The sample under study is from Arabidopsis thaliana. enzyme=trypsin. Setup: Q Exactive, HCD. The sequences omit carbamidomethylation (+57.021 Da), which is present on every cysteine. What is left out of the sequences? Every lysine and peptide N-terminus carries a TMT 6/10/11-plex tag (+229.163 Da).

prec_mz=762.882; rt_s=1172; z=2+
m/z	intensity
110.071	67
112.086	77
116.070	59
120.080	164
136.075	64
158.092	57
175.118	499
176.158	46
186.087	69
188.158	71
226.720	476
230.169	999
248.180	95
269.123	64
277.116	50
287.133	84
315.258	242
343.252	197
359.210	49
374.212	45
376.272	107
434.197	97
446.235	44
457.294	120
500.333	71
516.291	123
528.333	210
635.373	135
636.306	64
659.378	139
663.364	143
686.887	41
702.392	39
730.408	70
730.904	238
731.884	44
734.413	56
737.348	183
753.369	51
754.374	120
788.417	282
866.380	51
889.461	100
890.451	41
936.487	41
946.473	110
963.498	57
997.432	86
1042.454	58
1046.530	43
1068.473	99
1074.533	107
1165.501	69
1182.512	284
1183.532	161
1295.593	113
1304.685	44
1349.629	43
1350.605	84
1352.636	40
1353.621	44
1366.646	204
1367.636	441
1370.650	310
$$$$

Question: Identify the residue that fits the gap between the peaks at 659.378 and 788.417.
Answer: Peak-to-peak difference 129.039; matches glutamate (E), residue mass 129.043.

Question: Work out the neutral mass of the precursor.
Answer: The calculation (m/z − 1.00728) × 2 returns 1523.749 Da.

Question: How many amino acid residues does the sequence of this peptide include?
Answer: Residues: 11.

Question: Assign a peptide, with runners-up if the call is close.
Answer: INAMETGQFER (confident)

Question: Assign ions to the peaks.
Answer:
112.086  imm R-NH3
120.080  imm F
158.092  y1-NH3+
175.118  y1+
186.087  internal-NA
230.169  whole tag
277.116  internal-FE
287.133  y2-NH3+
315.258  a1+
343.252  b1+
434.197  y3-NH3+
457.294  b2+
500.333  a3+
528.333  b3+
636.306  y5+
659.378  b4+
737.348  y6+
754.374  precursor-NH3++
788.417  b5+
866.380  y7+
889.461  b6+
890.451  b6+ iso1
946.473  b7+
997.432  y8+
1046.530  a8+
1068.473  y9+
1074.533  b8+
1165.501  y10-NH3+
1182.512  y10+
1183.532  y10+ iso1

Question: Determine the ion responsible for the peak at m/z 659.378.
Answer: The ion b4+ gives the peak at m/z 659.378; it corresponds to the first 4 residues (INAM), charge 1+.

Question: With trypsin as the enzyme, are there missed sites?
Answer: None were missed.

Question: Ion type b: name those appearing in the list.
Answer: b1, b2, b3, b4, b5, b6, b7 and b8.